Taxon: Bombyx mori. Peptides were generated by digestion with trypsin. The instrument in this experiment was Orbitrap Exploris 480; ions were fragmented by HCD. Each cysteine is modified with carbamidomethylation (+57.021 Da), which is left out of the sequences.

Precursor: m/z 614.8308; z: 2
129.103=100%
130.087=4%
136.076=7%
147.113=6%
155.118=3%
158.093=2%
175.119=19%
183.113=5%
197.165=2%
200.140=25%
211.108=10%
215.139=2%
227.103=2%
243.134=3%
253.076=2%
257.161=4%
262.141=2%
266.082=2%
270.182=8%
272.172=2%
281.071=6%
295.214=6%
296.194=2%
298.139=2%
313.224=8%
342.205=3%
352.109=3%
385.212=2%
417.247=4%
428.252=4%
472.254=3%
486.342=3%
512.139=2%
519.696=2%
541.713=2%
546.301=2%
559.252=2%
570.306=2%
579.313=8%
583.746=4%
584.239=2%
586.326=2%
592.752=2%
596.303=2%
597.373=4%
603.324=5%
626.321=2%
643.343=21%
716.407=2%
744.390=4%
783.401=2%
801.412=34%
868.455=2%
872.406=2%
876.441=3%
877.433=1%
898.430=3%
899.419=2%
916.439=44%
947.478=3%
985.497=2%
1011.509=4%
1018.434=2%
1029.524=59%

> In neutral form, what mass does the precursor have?
1227.647 Da, from (m/z − 1.00728) × 2.

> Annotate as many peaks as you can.
mz,ion
175.119,y1
417.247,y3
643.343,y5
744.390,y6
801.412,y7
916.439,y8
1029.524,y9
579.313,y10^2
200.140,b2
313.224,b3
428.252,b4
586.326,b6
158.093,y1-17
626.321,y5-17
783.401,y7-18
898.430,y8-18
899.419,y8-17
1011.509,y9-18
570.306,y10-18^2
183.113,b2-17
295.214,b3-18
296.194,b3-17
215.139,internal EL-28
227.103,internal PE
243.134,internal EL

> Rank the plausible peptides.
AKLDGTPELER
Assignment confidence: 99%

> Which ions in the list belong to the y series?
y1, y3, y5, y6, y7, y8, y9 and y10.